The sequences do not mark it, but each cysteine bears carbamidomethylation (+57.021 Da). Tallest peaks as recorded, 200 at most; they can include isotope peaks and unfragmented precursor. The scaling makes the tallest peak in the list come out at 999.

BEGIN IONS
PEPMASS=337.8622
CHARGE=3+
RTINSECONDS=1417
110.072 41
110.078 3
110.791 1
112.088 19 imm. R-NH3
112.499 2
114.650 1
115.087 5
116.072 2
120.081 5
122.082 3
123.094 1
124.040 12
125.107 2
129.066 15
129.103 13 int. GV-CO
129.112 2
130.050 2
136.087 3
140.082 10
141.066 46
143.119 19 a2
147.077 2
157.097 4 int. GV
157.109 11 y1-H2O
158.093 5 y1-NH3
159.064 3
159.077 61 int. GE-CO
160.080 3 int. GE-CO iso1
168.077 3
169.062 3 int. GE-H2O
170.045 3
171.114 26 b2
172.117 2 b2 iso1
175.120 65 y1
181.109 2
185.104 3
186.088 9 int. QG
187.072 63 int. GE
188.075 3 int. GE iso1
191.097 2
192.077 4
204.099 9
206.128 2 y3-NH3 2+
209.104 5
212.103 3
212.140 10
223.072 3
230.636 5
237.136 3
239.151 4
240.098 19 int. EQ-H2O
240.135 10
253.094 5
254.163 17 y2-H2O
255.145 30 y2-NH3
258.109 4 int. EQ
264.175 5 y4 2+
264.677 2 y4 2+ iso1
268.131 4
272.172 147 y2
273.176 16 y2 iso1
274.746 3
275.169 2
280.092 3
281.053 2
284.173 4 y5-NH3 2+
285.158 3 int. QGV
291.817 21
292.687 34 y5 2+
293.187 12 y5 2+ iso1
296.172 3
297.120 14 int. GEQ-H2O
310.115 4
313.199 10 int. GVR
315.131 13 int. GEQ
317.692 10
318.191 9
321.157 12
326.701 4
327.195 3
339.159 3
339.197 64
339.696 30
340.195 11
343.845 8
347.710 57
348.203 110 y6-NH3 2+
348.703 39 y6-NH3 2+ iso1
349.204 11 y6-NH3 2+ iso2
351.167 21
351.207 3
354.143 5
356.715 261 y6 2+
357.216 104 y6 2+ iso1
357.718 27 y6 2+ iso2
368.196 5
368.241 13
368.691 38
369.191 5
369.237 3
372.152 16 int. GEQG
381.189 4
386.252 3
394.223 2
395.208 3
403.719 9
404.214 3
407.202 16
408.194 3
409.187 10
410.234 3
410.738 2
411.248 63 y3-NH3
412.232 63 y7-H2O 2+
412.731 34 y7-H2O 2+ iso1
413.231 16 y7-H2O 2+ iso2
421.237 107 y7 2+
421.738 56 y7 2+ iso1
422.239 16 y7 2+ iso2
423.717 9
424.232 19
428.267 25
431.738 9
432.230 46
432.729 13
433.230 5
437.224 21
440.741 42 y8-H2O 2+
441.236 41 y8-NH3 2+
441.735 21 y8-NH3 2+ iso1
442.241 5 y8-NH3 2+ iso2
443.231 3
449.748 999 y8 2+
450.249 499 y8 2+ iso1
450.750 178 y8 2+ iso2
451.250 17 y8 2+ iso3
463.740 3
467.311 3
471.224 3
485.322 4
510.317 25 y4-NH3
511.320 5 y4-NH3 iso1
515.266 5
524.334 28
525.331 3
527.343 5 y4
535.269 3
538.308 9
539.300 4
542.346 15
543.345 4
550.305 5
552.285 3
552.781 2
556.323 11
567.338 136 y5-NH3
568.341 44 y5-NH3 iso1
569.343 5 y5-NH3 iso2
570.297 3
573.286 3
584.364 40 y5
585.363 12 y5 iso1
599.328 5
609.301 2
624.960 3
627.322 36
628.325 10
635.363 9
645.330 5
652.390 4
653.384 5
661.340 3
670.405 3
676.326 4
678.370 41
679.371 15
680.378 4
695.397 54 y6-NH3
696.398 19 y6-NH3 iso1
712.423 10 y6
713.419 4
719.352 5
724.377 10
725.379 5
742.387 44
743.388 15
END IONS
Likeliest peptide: LGEQGVRPR (high)
Mods: none
Molecular formula: C42H74N16O13
Monoisotopic mass: 1010.5621 Da
Mass error: +2.6 ppm
Protein match: Phosphoethanolamine/phosphocholine phosphatase (PHOSPHO1, Q8TCT1)
Order taken from the database: V6-R7

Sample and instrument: Sample origin: Homo sapiens. The peptide ions were fragmented by HCD.